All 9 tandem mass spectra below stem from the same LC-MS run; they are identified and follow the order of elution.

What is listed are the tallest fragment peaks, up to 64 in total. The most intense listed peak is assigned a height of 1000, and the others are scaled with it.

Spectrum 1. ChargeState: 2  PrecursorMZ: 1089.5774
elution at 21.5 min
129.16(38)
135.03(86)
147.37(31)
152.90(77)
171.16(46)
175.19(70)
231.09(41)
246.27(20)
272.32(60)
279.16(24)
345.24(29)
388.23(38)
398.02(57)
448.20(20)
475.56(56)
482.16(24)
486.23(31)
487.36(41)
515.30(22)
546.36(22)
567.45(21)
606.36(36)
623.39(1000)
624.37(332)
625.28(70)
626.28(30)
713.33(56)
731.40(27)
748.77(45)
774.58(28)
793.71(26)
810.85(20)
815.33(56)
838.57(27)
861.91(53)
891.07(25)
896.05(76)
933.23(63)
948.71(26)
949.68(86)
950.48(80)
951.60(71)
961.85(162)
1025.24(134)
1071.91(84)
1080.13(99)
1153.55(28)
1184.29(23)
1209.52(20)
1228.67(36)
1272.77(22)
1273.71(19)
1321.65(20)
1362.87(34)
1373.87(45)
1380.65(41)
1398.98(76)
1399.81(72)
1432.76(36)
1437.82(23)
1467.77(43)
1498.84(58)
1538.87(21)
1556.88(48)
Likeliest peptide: KKPHASVGTHGYMAPEVLQK (confidence 90%)
PTMs: none; Elemental formula: C97H156N28O27S; Precursor mass error: -0.6 ppm; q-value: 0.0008; Precursor neutral mass: 2177.140 Da
Assignments: y1-H2O at 129.16 | y3 at 388.23 | y4 at 487.36 | b12-H2O(2+) at 623.39 | y6 at 713.33 | b7-NH3 at 731.40 | y18(2+) at 961.85 | y19(2+) or b10-H2O at 1025.24 | prec-H2O(2+) at 1080.13 | y11 at 1272.77 | y11 M+1 at 1273.71 | y12 at 1373.87 | a14 at 1437.82

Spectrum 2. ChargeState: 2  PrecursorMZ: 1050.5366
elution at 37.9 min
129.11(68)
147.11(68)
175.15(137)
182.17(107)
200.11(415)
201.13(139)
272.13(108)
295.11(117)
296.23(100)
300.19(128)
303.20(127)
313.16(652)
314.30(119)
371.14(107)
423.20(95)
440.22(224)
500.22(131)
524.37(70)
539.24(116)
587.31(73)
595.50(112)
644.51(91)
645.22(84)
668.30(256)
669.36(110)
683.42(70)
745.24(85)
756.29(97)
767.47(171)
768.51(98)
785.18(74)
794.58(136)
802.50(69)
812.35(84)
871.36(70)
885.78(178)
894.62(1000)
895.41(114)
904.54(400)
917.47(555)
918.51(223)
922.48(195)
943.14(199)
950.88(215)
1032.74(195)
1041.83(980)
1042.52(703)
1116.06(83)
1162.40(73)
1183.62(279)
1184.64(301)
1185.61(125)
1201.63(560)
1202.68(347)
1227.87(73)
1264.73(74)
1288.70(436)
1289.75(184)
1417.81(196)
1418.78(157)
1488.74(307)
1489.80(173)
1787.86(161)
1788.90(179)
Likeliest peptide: QALPCVAESPTVHVEVHQR (confidence 90%)
Precursor neutral mass: 2099.059 Da
Assignments: y1 at 175.15 | b2-H2O at 182.17 | b2 at 200.11 | b3-H2O at 295.11 | y2 at 303.20 | b3 at 313.16 | y3-NH3 at 423.20 | y3 at 440.22 | y4 at 539.24 | y5 at 668.30 | y5 M+1 at 669.36 | b7 at 683.42 | y6 at 767.47 | y6 M+1 at 768.51 | y14(2+) at 794.58 | b8 at 812.35 | a9 at 871.36 | y16(2+) at 894.62 | y7 at 904.54 | y17(2+) at 950.88 | prec-H2O(2+) at 1041.83 | prec-NH3(2+) at 1042.52 | y10-H2O at 1183.62 | y10-NH3 at 1184.64 | y10-NH3 M+1 at 1185.61 | y10 at 1201.63 | y10 M+1 at 1202.68 | y11 at 1288.70 | y11 M+1 at 1289.75 | y12 at 1417.81 | y12 M+1 at 1418.78 | y13 at 1488.74 | y13 M+1 at 1489.80 | y16 at 1787.86 | y16 M+1 at 1788.90

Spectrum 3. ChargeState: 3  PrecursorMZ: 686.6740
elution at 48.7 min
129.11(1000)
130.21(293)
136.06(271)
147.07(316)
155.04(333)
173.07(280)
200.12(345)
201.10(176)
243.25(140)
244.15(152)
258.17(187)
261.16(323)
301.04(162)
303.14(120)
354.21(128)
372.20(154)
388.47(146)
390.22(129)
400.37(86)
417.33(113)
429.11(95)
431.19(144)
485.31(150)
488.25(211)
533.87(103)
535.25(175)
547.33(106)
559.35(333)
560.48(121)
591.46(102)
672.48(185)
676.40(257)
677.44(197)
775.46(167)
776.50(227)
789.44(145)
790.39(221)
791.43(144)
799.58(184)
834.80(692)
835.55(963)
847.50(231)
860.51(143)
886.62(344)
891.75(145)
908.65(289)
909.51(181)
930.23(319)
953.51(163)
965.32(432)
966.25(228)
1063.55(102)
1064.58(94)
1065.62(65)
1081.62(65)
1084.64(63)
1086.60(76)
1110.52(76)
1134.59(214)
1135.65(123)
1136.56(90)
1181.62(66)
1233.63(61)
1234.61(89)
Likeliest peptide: AGASCPSGGHVADIYLANINK (confidence 90%)
Precursor neutral mass: 2057.000 Da
Assignments: b2 at 129.11 | imm(Y) at 136.06 | y1 at 147.07 | b3 at 200.12 | y2-H2O at 243.25 | y2-NH3 or b6(2+) at 244.15 | y2 at 261.16 | b5-H2O at 372.20 | b5 at 390.22 | y4 at 488.25 | y5 at 559.35 | y5 M+1 at 560.48 | y17(3+) at 591.46 | y6 at 672.48 | y16(2+) at 834.80 | y7 at 835.55 | y17(2+) at 886.62 | y18(2+) at 930.23 | y19(2+) at 965.32 | y9 at 1063.55 | b13 at 1110.52 | y10 at 1134.59 | y10 M+1 at 1135.65 | y11 at 1233.63

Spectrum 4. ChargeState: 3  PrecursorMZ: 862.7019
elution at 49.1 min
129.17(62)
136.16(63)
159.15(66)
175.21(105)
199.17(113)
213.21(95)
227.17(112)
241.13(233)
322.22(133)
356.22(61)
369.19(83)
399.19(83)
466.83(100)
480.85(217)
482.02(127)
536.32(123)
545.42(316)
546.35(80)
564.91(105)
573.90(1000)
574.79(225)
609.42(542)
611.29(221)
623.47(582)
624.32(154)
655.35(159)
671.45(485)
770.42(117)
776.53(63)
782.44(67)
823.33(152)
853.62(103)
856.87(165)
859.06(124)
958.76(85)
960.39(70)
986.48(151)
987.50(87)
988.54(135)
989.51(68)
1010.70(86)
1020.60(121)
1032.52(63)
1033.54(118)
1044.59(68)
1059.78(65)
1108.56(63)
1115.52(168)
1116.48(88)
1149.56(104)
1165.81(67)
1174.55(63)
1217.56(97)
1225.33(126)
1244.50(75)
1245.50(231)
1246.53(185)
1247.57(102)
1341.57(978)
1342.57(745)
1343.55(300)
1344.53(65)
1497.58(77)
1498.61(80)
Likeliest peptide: HCQLEPDHEGVPEETDDFGEFR (confidence 90%)
Precursor neutral mass: 2585.084 Da
Assignments: y1 at 175.21 | b2 at 241.13 | y2 at 322.22 | b3 at 369.19 | b8(2+) at 480.85 | b9(2+) at 545.42 | b10(2+) at 573.90 | b5 at 611.29 | b11(2+) at 623.47 | y5 at 655.35 | y11(2+) at 671.45 | y6 at 770.42 | b7 at 823.33 | prec-H2O(3+) at 856.87 | b8 at 960.39 | y8 at 986.48 | y8 M+1 at 987.50 | y17(2+) at 988.54 | y9 at 1115.52 | y9 M+1 at 1116.48 | y21(2+) at 1225.33 | y10 at 1244.50 | b11 at 1245.50 | b11 M+1 at 1246.53 | y11 at 1341.57 | y13 at 1497.58 | y13 M+1 at 1498.61

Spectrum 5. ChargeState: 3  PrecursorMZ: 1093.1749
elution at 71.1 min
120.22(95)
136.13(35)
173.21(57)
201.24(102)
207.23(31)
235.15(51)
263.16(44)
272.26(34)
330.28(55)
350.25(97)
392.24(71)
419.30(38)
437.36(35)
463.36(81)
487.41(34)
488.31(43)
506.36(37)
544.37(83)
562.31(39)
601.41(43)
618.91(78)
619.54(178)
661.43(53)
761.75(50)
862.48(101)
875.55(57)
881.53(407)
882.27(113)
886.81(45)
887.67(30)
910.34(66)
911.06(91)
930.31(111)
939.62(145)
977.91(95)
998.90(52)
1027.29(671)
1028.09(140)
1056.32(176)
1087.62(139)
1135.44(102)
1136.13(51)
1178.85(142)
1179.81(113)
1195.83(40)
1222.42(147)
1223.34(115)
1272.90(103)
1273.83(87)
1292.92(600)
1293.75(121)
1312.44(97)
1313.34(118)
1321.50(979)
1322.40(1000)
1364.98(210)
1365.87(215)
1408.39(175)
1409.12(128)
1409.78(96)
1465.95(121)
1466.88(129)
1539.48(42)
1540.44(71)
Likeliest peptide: LSFDSSPTSSTDGHSSYGLDSGFCTISRLPR (confidence 90%)
Precursor neutral mass: 3276.503 Da
Assignments: imm(F) at 120.22 | imm(Y) at 136.13 | a2 at 173.21 | b2 at 201.24 | y2 at 272.26 | b3-H2O at 330.28 | b4 at 463.36 | y15(3+) at 562.31 | y11(2+) at 618.91 | y25(3+) at 881.53 | y16(2+) at 886.81 | y26(3+) at 910.34 | y17(2+) at 930.31 | y18(2+) at 998.90 | y19(2+) at 1027.29 | y21(2+) at 1135.44 | y22(2+) at 1178.85 | y23(2+) at 1222.42 | y24(2+) at 1272.90 | y25(2+) at 1321.50 | y26(2+) at 1364.98 | y27(2+) at 1408.39 | y28(2+) at 1465.95 | y29(2+) at 1539.48

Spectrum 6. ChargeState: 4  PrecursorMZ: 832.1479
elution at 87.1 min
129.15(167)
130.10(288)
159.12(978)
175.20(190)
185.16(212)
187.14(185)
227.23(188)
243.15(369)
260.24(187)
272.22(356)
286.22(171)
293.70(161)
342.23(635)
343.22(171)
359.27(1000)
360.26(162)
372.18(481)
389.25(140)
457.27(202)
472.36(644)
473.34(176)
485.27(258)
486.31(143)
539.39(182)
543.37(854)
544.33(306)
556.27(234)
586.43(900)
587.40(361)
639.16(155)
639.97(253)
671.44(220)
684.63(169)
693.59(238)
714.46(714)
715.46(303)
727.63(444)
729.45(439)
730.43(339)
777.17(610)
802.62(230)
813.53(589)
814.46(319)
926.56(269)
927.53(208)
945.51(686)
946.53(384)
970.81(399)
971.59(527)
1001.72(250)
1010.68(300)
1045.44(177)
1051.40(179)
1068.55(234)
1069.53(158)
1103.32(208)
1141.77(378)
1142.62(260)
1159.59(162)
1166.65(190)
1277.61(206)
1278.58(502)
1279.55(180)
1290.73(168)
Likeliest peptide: NQEIPHKGAFCDLVWSDPEDVDTWAISPR (confidence 90%)
Precursor neutral mass: 3324.562 Da
Assignments: imm(W) at 159.12 | y1 at 175.20 | b2 at 243.15 | y2 at 272.22 | y3-NH3 at 342.23 | y3 at 359.27 | b3 at 372.18 | a4 at 457.27 | y4 at 472.36 | y4 M+1 at 473.34 | b4 at 485.27 | y5 at 543.37 | y5 M+1 at 544.33 | y12(2+) at 693.59 | b13(2+) at 727.63 | y6 at 729.45 | b14(2+) at 777.17 | y8 at 945.51 | y8 M+1 at 946.53 | b17(2+) at 970.81 | b18-H2O(2+) at 1010.68 | y18(2+) or b28(3+) at 1051.40 | b20(2+) at 1141.77 | y10 at 1159.59

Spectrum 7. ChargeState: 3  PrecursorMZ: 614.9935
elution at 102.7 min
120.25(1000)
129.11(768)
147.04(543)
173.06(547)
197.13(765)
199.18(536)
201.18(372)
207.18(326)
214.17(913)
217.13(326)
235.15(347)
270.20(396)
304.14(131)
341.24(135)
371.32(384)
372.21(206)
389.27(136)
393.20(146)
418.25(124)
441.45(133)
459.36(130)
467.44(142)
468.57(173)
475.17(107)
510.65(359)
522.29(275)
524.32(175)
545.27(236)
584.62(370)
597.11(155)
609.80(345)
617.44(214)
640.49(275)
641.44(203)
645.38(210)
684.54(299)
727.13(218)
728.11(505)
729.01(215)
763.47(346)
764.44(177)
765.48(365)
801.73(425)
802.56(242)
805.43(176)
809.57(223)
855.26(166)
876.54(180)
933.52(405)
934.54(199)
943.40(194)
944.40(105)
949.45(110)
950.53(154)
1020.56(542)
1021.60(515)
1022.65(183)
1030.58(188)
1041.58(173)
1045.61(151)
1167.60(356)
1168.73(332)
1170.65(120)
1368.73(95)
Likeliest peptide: QLFSSLFSGILKEMDK (confidence 99%)
PTMs: none; Elemental formula: C84H135N19O25S; Precursor mass error: -0.6 ppm; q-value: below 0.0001; Precursor neutral mass: 1841.959 Da
Assignments: imm(F) at 120.25 | y1-H2O at 129.11 | y1 at 147.04 | y3(2+) at 197.13 | a2 at 214.17 | y9(3+) at 341.24 | b3 at 389.27 | y3 at 393.20 | y8(2+) at 467.44 | b9-H2O(2+) at 475.17 | y9(2+) at 510.65 | y4 at 522.29 | b5-H2O at 545.27 | y10(2+) at 584.62 | y12(2+) at 684.54 | y13(2+) at 728.11 | y6 at 763.47 | y6 M+1 at 764.44 | y14(2+) at 801.73 | b7-H2O at 805.43 | y7 at 876.54 | y8 at 933.52 | y8 M+1 at 934.54 | b9-H2O at 949.45 | y9 at 1020.56 | y10 at 1167.60 | y10 M+1 at 1168.73

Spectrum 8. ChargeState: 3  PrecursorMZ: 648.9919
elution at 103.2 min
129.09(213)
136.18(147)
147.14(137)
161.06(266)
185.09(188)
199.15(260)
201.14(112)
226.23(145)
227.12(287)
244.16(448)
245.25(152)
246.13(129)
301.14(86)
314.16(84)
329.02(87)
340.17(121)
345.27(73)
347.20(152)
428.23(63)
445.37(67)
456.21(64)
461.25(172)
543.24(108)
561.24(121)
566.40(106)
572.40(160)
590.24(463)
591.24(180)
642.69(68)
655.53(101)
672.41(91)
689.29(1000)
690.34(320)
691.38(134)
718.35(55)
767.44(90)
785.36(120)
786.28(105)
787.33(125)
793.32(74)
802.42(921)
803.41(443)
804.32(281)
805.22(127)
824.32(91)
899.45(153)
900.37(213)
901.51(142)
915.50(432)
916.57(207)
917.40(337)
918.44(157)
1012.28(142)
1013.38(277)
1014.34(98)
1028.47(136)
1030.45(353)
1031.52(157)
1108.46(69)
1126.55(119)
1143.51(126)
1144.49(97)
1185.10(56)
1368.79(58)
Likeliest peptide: GMGMNSPELLLLVENCPK (confidence 90%)
Precursor neutral mass: 1943.954 Da
Assignments: y1-H2O at 129.09 | y1 at 147.14 | a2 at 161.06 | y2-H2O at 226.23 | y2-NH3 at 227.12 | y2 at 244.16 | y6(2+) at 345.27 | y3 at 347.20 | y4 at 461.25 | b6-NH3 at 561.24 | b11(2+) at 572.40 | y5 at 590.24 | y5 M+1 at 591.24 | y6 at 689.29 | y6 M+1 at 690.34 | y7-NH3 or y14(2+) at 785.36 | b8-NH3 at 787.33 | y7 at 802.42 | y7 M+1 at 803.41 | b9-NH3 or b17(2+) at 900.37 | y8 at 915.50 | y8 M+1 at 916.57 | b9 at 917.40 | b9 M+1 at 918.44 | y9 at 1028.47 | b10 at 1030.45 | b10 M+1 at 1031.52 | b11-NH3 at 1126.55 | b11 at 1143.51 | b11 M+1 at 1144.49

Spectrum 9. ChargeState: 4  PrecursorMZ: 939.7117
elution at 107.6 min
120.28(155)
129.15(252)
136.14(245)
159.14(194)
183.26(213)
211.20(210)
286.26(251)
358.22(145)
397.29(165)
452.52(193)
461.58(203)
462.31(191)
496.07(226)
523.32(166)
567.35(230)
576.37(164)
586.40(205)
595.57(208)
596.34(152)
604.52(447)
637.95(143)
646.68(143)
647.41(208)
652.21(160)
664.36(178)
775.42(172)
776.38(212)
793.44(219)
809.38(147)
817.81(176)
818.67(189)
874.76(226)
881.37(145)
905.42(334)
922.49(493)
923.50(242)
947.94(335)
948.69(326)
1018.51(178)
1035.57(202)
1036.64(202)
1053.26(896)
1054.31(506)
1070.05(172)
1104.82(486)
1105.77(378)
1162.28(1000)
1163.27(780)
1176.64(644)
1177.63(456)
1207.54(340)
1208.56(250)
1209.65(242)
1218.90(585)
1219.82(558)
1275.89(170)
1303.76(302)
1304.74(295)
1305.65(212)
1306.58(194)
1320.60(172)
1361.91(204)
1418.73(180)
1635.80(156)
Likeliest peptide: QHNGNLEEIDGLLDCPIFLTDLEPGEKLESMSAK (confidence 90%)
Precursor neutral mass: 3754.818 Da
Assignments: imm(F) at 120.28 | y1-H2O at 129.15 | b7(2+) at 397.29 | y5 at 523.32 | b11(2+) at 604.52 | b6-NH3 at 647.41 | y6 at 652.21 | b6 at 664.36 | b7-NH3 at 776.38 | b7 at 793.44 | y16(2+) or b16(2+) at 874.76 | b8-NH3 at 905.42 | b8 at 922.49 | b8 M+1 at 923.50 | y17(2+) at 947.94 | b9-NH3 at 1018.51 | b9 at 1035.57 | y19(2+) at 1053.26 | y20(2+) at 1104.82 | y21(2+) at 1162.28 | y11 at 1176.64 | y11 M+1 at 1177.63 | b11 at 1207.54 | b11 M+1 at 1208.56 | y22(2+) at 1218.90 | y24(2+) at 1303.76 | b12 at 1320.60 | y13 at 1418.73

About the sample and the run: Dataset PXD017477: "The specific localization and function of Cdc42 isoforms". Sample from Homo sapiens. The study asks whether the two splice isoforms of CDC42, the ubiquitous (CDC42u) and the brain isoform (CDC42b), bind different partners. GFP-tagged constitutively active forms of each isoform, and a GFP-only control, were expressed in HEK cells and pulled down with GFP-Trap beads. Co-precipitated proteins were identified by LC-MS/MS with 4 replicates per condition. Sample conditions: strain: HEK; material: cell lysate; extract: GFP-Trap immunoprecipitation, on-bead trypsin/LysC digest; time: 2 days after transfection. Proteins were proteolysed with trypsin. Setup: Orbitrap Fusion, HCD. Fragment m/z values are accurate only to about 0.5.